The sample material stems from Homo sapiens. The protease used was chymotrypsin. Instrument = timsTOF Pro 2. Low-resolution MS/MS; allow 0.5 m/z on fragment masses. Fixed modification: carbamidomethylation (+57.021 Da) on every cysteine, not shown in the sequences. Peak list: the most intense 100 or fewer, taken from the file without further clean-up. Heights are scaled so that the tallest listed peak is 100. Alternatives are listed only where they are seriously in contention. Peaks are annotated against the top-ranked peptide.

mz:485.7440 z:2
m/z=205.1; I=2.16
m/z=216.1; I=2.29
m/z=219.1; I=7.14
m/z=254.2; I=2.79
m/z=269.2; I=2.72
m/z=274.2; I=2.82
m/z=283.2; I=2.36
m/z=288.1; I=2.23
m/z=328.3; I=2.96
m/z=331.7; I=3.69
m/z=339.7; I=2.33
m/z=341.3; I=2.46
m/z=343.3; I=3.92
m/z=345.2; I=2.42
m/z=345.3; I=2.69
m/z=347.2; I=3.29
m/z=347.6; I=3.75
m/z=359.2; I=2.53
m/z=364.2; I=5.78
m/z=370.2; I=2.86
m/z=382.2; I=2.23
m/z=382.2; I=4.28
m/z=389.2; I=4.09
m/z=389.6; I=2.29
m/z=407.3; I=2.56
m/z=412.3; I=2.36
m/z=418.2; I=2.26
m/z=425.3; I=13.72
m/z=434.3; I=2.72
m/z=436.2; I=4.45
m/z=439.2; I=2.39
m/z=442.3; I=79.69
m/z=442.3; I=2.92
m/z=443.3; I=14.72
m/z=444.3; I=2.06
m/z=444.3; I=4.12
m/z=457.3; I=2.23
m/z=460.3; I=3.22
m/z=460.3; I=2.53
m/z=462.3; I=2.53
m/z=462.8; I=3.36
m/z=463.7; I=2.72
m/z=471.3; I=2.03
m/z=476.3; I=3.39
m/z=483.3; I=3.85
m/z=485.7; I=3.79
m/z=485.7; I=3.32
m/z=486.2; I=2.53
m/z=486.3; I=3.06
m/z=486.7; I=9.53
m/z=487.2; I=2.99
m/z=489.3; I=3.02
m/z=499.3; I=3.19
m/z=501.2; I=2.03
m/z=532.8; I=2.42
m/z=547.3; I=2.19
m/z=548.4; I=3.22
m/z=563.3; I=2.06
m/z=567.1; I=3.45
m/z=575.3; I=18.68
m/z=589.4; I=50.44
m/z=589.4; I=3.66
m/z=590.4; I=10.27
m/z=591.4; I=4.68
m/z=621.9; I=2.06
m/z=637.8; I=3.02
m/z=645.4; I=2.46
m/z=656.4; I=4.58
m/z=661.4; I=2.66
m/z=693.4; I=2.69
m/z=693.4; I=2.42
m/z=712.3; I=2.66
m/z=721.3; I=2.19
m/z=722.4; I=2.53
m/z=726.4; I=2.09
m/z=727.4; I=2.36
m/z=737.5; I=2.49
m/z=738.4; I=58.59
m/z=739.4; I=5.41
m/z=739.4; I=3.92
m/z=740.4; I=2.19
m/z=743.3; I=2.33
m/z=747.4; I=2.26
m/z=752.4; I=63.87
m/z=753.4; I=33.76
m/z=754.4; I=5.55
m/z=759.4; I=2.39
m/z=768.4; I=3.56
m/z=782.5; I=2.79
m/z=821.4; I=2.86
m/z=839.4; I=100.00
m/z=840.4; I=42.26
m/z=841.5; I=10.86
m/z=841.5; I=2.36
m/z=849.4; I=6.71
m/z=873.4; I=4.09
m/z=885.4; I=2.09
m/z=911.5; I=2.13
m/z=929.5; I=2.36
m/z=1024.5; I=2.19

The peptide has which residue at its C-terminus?
Leucine or isoleucine (L/I).

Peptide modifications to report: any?
Negative.

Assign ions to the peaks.
219.1 b2, 328.3 y3-NH3, 345.3 y3, 364.2 b3-H2O, 382.2 b3, 425.3 y4-NH3, 442.3 y4, 589.4 y5, 752.4 y6, 753.4 y6 iso1, 782.5 b6, 839.4 y7, 840.4 y7 iso1

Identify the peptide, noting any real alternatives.
* MSYFPRGL	confident

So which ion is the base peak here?
m/z 839.4 corresponds to y7, i.e. the last 7 residues (SYFPRGL), charge 1+.